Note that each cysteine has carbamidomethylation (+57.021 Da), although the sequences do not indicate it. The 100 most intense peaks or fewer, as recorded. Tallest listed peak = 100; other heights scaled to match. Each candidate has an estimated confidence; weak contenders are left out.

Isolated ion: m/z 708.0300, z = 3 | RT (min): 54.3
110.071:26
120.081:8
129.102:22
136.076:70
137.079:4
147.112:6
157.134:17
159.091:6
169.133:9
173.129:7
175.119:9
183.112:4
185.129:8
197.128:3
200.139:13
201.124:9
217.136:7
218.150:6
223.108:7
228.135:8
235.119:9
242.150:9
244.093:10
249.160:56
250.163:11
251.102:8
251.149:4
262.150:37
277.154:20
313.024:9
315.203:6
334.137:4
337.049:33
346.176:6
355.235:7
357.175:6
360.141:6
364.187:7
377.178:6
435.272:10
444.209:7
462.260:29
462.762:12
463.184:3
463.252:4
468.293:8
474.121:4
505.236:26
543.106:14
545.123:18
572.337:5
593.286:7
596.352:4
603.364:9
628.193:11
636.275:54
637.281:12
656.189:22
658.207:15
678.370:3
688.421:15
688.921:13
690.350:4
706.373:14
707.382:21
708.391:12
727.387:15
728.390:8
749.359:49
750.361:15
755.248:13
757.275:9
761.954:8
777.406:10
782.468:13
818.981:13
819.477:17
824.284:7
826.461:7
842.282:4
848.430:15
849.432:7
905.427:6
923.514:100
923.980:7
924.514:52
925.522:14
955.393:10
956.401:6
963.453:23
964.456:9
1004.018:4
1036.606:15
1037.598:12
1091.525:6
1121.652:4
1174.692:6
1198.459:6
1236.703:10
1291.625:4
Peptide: YLSYTEESLLPVMQHLAK
Confidence: 0.90
Modified residues: none; Theoretical neutral mass: 2121.0816 Da; Backbone bonds with an ion: 11 of 17; From protein: G2/mitotic-specific cyclin-B1 (CCNB1, P14635); Location: 368-385; Precursor neutral mass: 2121.068 Da
What each peak is: imm(H) = 110.071, y1-H2O = 129.102, imm(Y) = 136.076, imm(Y) M+1 = 137.079, y1 = 147.112, y2-H2O = 200.139, y2-NH3 = 201.124, y2 = 218.150, a2 = 249.160, a2 M+1 = 250.163, b2 = 277.154, b3-H2O = 346.176, internal TEE = 360.141, b3 = 364.187, y8 2+ = 462.260, y8 2+ M+1 = 462.762, y4 = 468.293, internal PVMQH = 593.286, y5 = 596.352, internal PVMQHL = 706.373, y6 = 727.387, y6 M+1 = 728.390, y7 = 826.461, y8 = 923.514, y8 M+1 = 924.514, y8 M+2 = 925.522, b8-H2O = 955.393, b8-H2O M+1 = 956.401, y9 = 1036.606, y11 = 1236.703

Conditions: Sample organism: Homo sapiens. The experiment used HCD for fragmentation.